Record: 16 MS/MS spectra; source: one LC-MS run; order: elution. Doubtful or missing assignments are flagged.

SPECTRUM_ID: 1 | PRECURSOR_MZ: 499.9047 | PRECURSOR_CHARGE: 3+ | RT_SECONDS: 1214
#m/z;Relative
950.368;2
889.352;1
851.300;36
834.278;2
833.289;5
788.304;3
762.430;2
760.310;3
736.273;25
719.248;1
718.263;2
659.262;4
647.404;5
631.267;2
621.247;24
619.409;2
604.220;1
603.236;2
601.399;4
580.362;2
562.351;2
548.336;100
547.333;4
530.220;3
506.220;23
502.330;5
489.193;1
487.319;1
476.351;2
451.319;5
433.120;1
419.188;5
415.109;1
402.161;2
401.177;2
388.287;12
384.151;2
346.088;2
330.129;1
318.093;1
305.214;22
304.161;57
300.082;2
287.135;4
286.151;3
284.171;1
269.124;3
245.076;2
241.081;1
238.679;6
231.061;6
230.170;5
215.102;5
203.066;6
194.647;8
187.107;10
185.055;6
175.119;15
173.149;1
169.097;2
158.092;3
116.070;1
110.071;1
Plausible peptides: {"[TMTpro]-KDVDDDSDER": "60%", "K[TMTpro]DVDDDSDER": "35%"}
Observed mass: 1496.692 Da
Fragment ions, assuming the first: 158.09 = y1-17, 175.12 = y1, 185.06 = int. DS-18, 187.11 = int. DV-28, 203.07 = int. DS, 215.10 = int. DV, 231.06 = int. DD, 245.08 = int. DE, 286.15 = y2-18, 287.14 = y2-17, 300.08 = int. DDS-18, 304.16 = y2, 305.21 = tag ion, 318.09 = int. DDS, 330.13 = int. DVD, 346.09 = int. DDD, 401.18 = y3-18, 402.16 = y3-17, 419.19 = y3, 433.12 = int. DDDS, 489.19 = y4-17, 506.22 = y4, 548.34 = b2, 603.24 = y5-18, 604.22 = y5-17, 619.41 = a3, 621.25 = y5, 647.40 = b3, 718.26 = y6-18, 719.25 = y6-17, 736.27 = y6, 762.43 = b4, 833.29 = y7-18, 834.28 = y7-17, 851.30 = y7, 950.37 = y8

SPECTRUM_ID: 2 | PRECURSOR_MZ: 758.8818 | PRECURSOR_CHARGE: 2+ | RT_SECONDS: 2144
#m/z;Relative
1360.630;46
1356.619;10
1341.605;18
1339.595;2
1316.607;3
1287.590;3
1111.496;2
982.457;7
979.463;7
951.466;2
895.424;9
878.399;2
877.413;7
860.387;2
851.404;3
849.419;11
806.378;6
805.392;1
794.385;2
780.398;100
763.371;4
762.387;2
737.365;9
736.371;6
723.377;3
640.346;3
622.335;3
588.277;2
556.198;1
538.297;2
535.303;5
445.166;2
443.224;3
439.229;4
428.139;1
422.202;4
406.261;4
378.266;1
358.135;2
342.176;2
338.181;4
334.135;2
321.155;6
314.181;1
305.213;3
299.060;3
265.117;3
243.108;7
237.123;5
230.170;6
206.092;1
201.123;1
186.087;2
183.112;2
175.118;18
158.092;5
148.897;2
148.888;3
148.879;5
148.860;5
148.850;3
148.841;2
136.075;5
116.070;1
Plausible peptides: {"[TMTpro]-TESN[Deamidated]GGQVTYR": "99%"}
Precursor error: +0.0 ppm; Observed mass: 1515.749 Da
Fragment ions: 136.08 = imm(Y), 158.09 = y1-17, 175.12 = y1, 183.11 = int. VT-18, 186.09 = int. GQ, 201.12 = int. VT, 237.12 = int. TY-28, 243.11 = int. GGQ, 265.12 = int. TY, 305.21 = tag ion, 321.16 = y2-17, 338.18 = y2, 342.18 = int. GGQV, 358.14 = int. N[Deamidated]GGQ, 378.27 = a1, 406.26 = b1, 422.20 = y3-17, 439.23 = y3, 535.30 = b2, 538.30 = y4, 622.34 = b3, 723.38 = y6, 737.37 = b4, 762.39 = y7-18, 763.37 = y7-17, 780.40 = y7, 794.39 = b5, 851.40 = b6, 877.41 = y8-18, 878.40 = y8-17, 895.42 = y8, 951.47 = a7, 979.46 = b7, 982.46 = y9, 1111.50 = y10

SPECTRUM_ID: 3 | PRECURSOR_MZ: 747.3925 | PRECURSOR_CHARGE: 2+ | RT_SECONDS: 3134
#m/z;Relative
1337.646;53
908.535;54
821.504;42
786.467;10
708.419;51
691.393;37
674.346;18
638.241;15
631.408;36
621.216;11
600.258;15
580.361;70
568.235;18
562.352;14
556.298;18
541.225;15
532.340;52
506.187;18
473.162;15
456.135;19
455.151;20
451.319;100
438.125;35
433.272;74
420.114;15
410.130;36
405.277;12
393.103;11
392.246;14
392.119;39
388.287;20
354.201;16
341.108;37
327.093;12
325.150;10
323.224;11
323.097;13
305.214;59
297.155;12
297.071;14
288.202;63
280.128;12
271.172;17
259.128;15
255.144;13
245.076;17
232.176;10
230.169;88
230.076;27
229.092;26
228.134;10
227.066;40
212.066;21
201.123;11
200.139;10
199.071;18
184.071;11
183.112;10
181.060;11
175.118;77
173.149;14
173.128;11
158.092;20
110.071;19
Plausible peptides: {"EDNNLSLQEK[TMTpro]": "99%"}
Precursor error: +0.7 ppm; Observed mass: 1492.770 Da
Fragment ions: 227.07 = b2-18, 245.08 = b2, 305.21 = tag ion, 341.11 = b3-18, 451.32 = y1, 455.15 = b4-18, 456.14 = b4-17, 473.16 = b4, 562.35 = y2-18, 568.24 = b5-18, 580.36 = y2, 691.39 = y3-17, 708.42 = y3, 821.50 = y4, 908.54 = y5

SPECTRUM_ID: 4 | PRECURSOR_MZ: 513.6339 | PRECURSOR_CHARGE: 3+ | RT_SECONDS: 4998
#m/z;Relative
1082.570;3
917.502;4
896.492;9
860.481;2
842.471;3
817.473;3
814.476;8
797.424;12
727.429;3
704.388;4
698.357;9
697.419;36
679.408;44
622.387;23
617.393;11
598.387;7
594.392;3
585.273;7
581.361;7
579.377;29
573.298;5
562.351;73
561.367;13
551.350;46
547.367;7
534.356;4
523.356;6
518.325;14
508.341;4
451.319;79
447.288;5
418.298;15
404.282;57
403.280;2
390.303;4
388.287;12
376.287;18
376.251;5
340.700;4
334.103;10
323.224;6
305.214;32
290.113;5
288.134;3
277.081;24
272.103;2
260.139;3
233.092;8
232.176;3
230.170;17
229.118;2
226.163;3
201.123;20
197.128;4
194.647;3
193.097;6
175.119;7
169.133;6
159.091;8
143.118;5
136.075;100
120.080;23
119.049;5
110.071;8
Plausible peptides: {"[TMTpro]-VFAGYYT[Dehydrated]K[TMTpro]": "90%"}
Precursor error: +0.6 ppm; Observed mass: 1537.880 Da
Fragment ions: 120.08 = imm(F), 136.08 = imm(Y), 226.16 = y1^2, 305.21 = tag ion, 340.70 = y3-17^2, 376.29 = a1, 404.28 = b1, 451.32 = y1, 523.36 = a2, 534.36 = y2, 551.35 = b2, 594.39 = a3, 622.39 = b3, 679.41 = b4, 697.42 = y3, 814.48 = a5, 842.47 = b5, 860.48 = y4, 917.50 = y5

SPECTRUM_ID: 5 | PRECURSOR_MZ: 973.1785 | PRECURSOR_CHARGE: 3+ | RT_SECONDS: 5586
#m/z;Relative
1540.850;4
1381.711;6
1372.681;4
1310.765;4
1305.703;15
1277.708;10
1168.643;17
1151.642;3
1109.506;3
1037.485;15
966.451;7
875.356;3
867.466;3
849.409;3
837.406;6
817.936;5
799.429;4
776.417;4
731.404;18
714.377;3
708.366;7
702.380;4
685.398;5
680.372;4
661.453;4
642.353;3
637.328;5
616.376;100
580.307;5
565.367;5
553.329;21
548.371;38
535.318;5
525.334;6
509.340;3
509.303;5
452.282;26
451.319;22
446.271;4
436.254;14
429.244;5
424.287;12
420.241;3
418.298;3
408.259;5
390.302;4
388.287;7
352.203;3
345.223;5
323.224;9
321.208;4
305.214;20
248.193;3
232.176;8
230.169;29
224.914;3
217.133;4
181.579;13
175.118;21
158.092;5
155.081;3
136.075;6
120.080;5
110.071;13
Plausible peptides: {"[TMTpro]-MGSGAEEAIEVNDFK[TMTpro]N[Deamidated]GITGIR": "90%"}
Precursor error: -0.4 ppm; Observed mass: 2916.514 Da
Fragment ions: 120.08 = imm(F), 158.09 = y1-17, 175.12 = y1, 305.21 = tag ion, 345.22 = y3, 408.26 = a1, 429.24 = y4-17, 436.25 = b1, 446.27 = y4, 580.31 = b3, 616.38 = y6, 637.33 = b4, 680.37 = a5, 708.37 = b5, 714.38 = y7-17, 731.40 = y7, 837.41 = b6, 966.45 = b7, 1037.49 = b8, 1310.77 = y9

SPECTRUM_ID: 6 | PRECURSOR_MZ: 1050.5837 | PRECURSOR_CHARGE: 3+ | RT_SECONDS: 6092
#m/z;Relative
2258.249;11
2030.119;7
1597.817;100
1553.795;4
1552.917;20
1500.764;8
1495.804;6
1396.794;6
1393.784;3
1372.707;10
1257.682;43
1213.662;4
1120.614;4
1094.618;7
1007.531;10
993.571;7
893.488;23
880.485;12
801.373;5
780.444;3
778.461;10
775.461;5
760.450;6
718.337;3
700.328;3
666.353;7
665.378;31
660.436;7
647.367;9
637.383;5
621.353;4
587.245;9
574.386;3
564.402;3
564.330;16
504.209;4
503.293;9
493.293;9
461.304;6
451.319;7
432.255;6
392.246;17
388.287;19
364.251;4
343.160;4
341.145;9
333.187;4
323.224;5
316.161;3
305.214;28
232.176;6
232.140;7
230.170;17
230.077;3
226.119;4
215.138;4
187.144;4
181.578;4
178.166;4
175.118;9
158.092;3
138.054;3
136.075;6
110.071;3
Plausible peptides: {"[TMTpro]-STATIN[Deamidated]NIK[TMTpro]PGADYTITLYAVTGR": "98%"}
Precursor error: +0.9 ppm; Observed mass: 3148.729 Da
Fragment ions: 136.08 = imm(Y), 158.09 = y1-17, 175.12 = y1, 187.14 = int. TI-28, 215.14 = int. TI, 226.12 = int. PGA, 230.08 = int. N[Deamidated]N, 232.14 = y2, 305.21 = tag ion, 316.16 = y3-17, 333.19 = y3, 341.15 = int. PGAD, 343.16 = int. IN[Deamidated]N, 364.25 = a1, 392.25 = b1, 432.26 = y4, 493.29 = b2, 503.29 = y5, 504.21 = int. PGADY, 564.33 = b3, 637.38 = a4, 647.37 = b4-18, 660.44 = int. NIK[TMTpro], 665.38 = b4, 666.35 = y6, 760.45 = b5-18, 775.46 = int. N[Deamidated]NIK[TMTpro], 778.46 = b5, 880.49 = y8, 893.49 = b6, 993.57 = y9, 1007.53 = b7, 1094.62 = y10, 1120.61 = b8, 1257.68 = y11, 1372.71 = y12, 1500.76 = y14, 1552.92 = b9, 1597.82 = y15, 2030.12 = y16

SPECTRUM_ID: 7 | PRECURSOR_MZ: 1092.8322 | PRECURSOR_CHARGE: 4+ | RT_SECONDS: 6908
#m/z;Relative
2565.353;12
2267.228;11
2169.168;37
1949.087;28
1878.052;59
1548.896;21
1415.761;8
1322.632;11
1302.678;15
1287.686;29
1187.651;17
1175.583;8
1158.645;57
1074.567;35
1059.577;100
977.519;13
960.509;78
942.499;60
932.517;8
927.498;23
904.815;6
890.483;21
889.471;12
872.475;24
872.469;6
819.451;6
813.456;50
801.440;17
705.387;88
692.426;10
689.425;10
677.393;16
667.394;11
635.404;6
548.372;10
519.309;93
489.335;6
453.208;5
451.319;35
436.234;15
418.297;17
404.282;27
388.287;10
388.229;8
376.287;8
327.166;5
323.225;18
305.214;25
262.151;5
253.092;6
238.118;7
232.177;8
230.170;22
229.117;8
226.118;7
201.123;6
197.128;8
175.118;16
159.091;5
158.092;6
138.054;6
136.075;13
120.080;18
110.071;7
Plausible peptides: {"[TMTpro]-RLN[Deamidated]SK[TMTpro]PQDLTDAYGPPSNFLEIDIFNPQTVGVGR": "85%"}
Precursor error: -1.1 ppm; Observed mass: 4367.300 Da
Fragment ions: 120.08 = imm(F), 136.08 = imm(Y), 158.09 = y1-17, 175.12 = y1, 305.21 = tag ion, 327.17 = int. PQT, 388.23 = y4, 689.43 = b3, 813.46 = y8, 927.50 = y9, 1074.57 = y10, 1187.65 = y11, 1302.68 = y12, 1415.76 = y13, 1548.90 = b8, 1878.05 = b11, 1949.09 = b12, 2169.17 = b14

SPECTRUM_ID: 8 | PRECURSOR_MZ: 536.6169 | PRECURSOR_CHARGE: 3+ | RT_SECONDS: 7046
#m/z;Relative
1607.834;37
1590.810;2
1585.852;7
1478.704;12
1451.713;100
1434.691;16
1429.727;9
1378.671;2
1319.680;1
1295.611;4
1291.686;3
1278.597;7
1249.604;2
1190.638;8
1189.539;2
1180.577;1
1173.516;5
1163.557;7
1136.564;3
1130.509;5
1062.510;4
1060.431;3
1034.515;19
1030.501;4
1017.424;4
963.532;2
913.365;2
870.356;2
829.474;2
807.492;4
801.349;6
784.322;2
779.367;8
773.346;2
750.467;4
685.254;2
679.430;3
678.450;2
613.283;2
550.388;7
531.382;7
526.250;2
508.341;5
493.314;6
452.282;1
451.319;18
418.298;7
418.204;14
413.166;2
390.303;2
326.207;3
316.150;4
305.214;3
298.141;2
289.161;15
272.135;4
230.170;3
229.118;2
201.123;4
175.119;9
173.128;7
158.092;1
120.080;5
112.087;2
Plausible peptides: {"[TMTpro]-ILFEVFDENR plus a sodium ion in place of a proton (+21.982 Da), site not determined": "85%"}
Observed mass: 1606.829 Da
Fragment ions: 112.09 = imm(R-17), 120.08 = imm(F), 158.09 = y1-17, 175.12 = y1, 272.14 = y2-17, 289.16 = y2, 305.21 = tag ion, 390.30 = a1, 418.20 = y3, 418.30 = b1, 531.38 = b2, 678.45 = b3, 779.37 = y6, 829.47 = b4, 913.37 = y7-17, 1060.43 = y8-17, 1173.52 = y9-17, 1190.64 = b7, 1291.69 = a8, 1319.68 = b8, 1607.83 = precursor

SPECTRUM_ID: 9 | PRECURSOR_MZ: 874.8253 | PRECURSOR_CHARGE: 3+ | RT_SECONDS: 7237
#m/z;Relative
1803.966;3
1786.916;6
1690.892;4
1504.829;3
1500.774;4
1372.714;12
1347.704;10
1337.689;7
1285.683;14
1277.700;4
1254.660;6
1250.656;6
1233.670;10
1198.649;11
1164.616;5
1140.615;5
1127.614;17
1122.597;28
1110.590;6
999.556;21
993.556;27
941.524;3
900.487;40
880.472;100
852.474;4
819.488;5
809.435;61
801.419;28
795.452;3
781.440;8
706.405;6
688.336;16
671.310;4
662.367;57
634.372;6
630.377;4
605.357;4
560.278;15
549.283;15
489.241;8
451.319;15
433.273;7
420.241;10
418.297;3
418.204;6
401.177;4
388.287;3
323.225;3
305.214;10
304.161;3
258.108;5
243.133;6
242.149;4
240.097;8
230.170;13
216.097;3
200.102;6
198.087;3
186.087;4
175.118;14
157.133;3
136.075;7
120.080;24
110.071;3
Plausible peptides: {"[TMTpro]-QATTIIADNIIFLSDQTK[TMTpro] + a sodium ion in place of a proton (+21.982 Da) (site open)": "70%"}
Observed mass: 2621.454 Da
Fragment ions: 120.08 = imm(F), 305.21 = tag ion, 433.27 = b1, 451.32 = y1, 605.36 = b3, 706.41 = b4, 801.42 = y11-18^2, 819.49 = b5, 1164.62 = y7, 1277.70 = y8, 1504.83 = y10, 1690.89 = y12, 1803.97 = y13

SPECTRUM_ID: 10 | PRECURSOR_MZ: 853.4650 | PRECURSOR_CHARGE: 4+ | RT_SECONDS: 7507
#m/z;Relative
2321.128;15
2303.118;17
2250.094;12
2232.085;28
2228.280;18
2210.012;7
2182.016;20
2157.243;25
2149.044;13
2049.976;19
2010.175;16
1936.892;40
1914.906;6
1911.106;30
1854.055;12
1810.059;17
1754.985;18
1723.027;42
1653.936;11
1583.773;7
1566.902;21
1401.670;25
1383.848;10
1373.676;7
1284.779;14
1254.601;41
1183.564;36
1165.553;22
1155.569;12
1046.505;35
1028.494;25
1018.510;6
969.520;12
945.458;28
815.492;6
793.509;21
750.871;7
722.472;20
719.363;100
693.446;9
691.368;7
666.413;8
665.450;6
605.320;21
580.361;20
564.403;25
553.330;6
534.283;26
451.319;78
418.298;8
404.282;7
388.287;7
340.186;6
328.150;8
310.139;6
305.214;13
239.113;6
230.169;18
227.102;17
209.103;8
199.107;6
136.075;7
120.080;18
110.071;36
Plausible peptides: {"[TMTpro]-NDANPETHAFVTSPEIVTALAIAGTLK[TMTpro] with a sodium ion in place of a proton (+21.982 Da); the site is not settled": "90%"}
Observed mass: 3409.831 Da
Fragment ions: 110.07 = imm(H), 120.08 = imm(F), 199.11 = int. PE-28, 209.10 = int. HA, 227.10 = int. PE, 239.11 = int. TH, 305.21 = tag ion, 310.14 = int. PET-18, 328.15 = int. PET, 451.32 = y1, 534.28 = b2, 564.40 = y2, 605.32 = b3, 665.45 = y3, 691.37 = a4, 719.36 = b4, 722.47 = y4, 750.87 = b11^2, 793.51 = y5, 945.46 = b6, 1018.51 = a7, 1028.49 = b7-18, 1046.51 = b7, 1155.57 = a8, 1165.55 = b8-18, 1183.56 = b8, 1254.60 = b9, 1373.68 = a10, 1401.67 = b10, 1583.77 = b12-18, 1723.03 = y14, 1810.06 = y15, 1911.11 = y16, 1936.89 = b15, 2010.18 = y17, 2049.98 = b16, 2149.04 = b17, 2157.24 = y18, 2228.28 = y19, 2232.09 = b18-18, 2250.09 = b18, 2303.12 = b19-18, 2321.13 = b19

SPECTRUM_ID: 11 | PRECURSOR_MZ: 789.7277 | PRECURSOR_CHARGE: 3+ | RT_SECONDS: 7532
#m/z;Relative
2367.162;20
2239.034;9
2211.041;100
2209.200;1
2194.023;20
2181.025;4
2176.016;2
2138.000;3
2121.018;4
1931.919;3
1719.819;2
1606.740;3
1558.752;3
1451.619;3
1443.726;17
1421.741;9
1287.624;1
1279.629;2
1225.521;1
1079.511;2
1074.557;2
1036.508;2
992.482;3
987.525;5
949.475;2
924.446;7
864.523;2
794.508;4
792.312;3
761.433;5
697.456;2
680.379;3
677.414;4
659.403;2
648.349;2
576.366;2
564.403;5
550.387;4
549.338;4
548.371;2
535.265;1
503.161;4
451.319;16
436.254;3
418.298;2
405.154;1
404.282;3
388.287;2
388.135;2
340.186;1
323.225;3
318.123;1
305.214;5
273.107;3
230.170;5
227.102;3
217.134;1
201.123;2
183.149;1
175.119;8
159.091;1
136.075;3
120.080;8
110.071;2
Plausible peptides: {"[TMTpro]-MLMEDFSLSPEIILSC[Carbamidomethyl]R, carrying a sodium ion in place of a proton (+21.982 Da) at an undetermined site": "90%"}
Observed mass: 2366.161 Da
Fragment ions: 120.08 = imm(F), 175.12 = y1, 305.21 = tag ion, 318.12 = y2-17, 405.15 = y3-17, 436.25 = b1, 535.27 = y4, 549.34 = b2, 648.35 = y5, 680.38 = b3, 761.43 = y6, 987.53 = y8, 1074.56 = y9, 1421.74 = y12, 1558.75 = y13, 1606.74 = b11, 1719.82 = b12, 1931.92 = y16, 2367.16 = precursor

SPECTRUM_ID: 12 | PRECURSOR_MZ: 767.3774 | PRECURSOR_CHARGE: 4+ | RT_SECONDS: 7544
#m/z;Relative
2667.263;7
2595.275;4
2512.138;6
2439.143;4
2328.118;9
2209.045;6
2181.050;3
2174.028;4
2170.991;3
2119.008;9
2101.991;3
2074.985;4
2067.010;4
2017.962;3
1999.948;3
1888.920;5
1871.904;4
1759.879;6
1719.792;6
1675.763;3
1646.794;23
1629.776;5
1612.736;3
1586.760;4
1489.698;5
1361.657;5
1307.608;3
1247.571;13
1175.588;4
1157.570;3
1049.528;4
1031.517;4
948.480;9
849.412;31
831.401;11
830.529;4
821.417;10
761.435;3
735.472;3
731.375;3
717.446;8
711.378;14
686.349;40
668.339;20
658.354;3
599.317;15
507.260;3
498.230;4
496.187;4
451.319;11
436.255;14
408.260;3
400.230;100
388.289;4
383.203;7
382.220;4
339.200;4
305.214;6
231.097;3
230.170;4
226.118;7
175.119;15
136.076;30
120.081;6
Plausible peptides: not identified
Observed mass: 3065.480 Da

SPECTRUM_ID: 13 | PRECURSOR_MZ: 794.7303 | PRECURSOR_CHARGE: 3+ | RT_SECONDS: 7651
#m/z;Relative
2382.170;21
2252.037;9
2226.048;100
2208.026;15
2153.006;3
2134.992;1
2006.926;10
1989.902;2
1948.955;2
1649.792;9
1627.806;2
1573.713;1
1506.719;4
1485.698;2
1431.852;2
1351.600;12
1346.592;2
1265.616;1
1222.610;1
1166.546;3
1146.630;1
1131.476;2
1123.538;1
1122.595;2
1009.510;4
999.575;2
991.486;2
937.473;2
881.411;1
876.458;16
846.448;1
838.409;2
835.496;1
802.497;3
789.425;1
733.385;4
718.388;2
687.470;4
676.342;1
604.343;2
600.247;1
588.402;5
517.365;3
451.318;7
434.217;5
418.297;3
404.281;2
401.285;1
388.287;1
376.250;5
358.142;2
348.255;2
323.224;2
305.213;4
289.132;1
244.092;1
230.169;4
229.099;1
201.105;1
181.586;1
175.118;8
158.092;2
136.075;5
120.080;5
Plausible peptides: unassigned
Observed mass: 2381.169 Da

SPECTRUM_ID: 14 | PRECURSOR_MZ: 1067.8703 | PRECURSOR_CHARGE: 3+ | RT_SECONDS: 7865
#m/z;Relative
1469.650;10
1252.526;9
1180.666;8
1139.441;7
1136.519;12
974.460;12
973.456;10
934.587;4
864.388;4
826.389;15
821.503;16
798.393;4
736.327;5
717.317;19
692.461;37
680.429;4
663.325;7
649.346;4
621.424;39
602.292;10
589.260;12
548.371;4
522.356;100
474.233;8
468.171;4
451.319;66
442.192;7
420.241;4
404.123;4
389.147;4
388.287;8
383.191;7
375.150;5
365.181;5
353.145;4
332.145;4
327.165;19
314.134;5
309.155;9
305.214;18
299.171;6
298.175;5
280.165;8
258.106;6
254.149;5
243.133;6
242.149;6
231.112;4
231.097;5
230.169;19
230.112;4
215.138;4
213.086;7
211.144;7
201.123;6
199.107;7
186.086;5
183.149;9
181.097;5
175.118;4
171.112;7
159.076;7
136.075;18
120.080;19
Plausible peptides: {"FDPTQFQDC[Carbamidomethyl]IIQGLTETGTDLEAVAK[TMTpro]": "90%"}
Precursor error: +0.6 ppm; Observed mass: 3200.589 Da
Fragment ions: 120.08 = imm(F), 159.08 = int. TG, 171.11 = int. GL, 181.10 = int. PT-18, 186.09 = int. QG, 199.11 = int. PT, 213.09 = int. DP, 215.14 = int. LT, 230.11 = int. TQ, 231.10 = int. TE, 242.15 = int. IQ, 243.13 = int. LE, 299.17 = int. IQG, 305.21 = tag ion, 309.16 = int. PTQ-18, 314.13 = int. DPT, 327.17 = int. PTQ, 332.15 = int. TET, 375.15 = int. TGTD, 389.15 = int. DC[Carbamidomethyl]I, 404.12 = int. QDC[Carbamidomethyl], 442.19 = int. DPTQ, 451.32 = y1, 474.23 = int. PTQF, 522.36 = y2, 589.26 = b5, 602.29 = int. PTQFQ, 621.42 = y3, 692.46 = y4, 717.32 = int. PTQFQD, 736.33 = b6, 821.50 = y5, 864.39 = b7, 934.59 = y6, 1139.44 = b9, 1252.53 = b10

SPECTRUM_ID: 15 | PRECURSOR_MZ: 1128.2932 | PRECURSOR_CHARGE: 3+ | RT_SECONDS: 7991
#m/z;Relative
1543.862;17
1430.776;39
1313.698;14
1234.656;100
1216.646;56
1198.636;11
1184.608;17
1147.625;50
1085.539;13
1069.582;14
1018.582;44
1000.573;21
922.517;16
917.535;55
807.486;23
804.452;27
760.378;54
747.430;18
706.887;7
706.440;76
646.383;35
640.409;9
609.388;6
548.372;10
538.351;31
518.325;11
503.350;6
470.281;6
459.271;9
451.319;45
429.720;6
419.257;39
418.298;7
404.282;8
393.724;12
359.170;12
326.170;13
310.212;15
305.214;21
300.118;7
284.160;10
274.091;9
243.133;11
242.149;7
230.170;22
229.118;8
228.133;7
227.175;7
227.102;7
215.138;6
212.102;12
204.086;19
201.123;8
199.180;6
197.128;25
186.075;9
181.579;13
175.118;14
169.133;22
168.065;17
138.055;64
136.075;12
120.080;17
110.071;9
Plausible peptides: {"[TMTpro]-NVQTGLTESPVLLETLAEIFDTPASK[TMTpro] isolated at M+1": "99%"}
Observed mass: 3381.858 Da (M+1 peak)
Fragment ions: 120.08 = imm(F), 169.13 = int. PV-28, 197.13 = int. PV, 199.18 = int. LL-28, 215.14 = int. LT, 227.18 = int. LL, 228.13 = int. VQ, 243.13 = int. LE, 284.16 = int. SPV, 305.21 = tag ion, 310.21 = int. PVL, 419.26 = b1, 451.32 = y1, 518.33 = b2, 538.35 = y2, 609.39 = y3, 646.38 = b3, 706.44 = y4, 747.43 = b4, 804.45 = b5, 807.49 = y5, 917.54 = b6, 922.52 = y6, 1000.57 = b7-18, 1018.58 = b7, 1069.58 = y7, 1147.63 = b8, 1216.65 = b9-18, 1234.66 = b9, 1313.70 = b10-18, 1430.78 = b11, 1543.86 = b12

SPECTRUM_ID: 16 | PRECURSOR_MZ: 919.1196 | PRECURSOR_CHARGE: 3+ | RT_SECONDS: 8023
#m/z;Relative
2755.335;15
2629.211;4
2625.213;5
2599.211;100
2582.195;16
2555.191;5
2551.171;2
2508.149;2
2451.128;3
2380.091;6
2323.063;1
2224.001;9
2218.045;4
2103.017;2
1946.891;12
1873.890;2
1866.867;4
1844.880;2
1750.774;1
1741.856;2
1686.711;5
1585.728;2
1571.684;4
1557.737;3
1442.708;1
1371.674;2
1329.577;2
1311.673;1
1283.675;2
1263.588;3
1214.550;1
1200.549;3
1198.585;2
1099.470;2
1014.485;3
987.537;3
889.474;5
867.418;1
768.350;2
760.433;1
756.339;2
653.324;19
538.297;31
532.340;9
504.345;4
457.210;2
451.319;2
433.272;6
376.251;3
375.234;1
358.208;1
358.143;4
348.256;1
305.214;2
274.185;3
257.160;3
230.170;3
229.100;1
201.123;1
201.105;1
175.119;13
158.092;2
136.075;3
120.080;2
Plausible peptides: {"[TMTpro]-AGVPMEVMGLMLGEFVDDYTVR and a sodium ion in place of a proton (+21.982 Da), position not fixed by the fragments": "90%"}
Observed mass: 2754.337 Da
Fragment ions: 120.08 = imm(F), 136.08 = imm(Y), 158.09 = y1-17, 175.12 = y1, 257.16 = y2-17, 274.19 = y2, 305.21 = tag ion, 348.26 = a1, 358.21 = y3-17, 375.23 = y3, 376.25 = b1, 433.27 = b2, 504.35 = a3, 532.34 = b3, 538.30 = y4, 653.32 = y5, 760.43 = b5, 768.35 = y6, 867.42 = y7, 1014.49 = y8, 1198.59 = b9, 1200.55 = y10, 1283.68 = a10, 1311.67 = b10, 1442.71 = b11, 1741.86 = b14, 1844.88 = y16, 2103.02 = b17, 2218.05 = b18, 2224.00 = y19, 2323.06 = y20, 2380.09 = y21, 2755.34 = precursor

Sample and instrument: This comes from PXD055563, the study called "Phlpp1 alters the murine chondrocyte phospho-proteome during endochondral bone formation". Species of origin: Mus musculus. Sample conditions: material: chondrocytes; extract: total protein (unenriched); fraction: 10. Protease used: trypsin. MS/MS acquired on Orbitrap Fusion Lumos.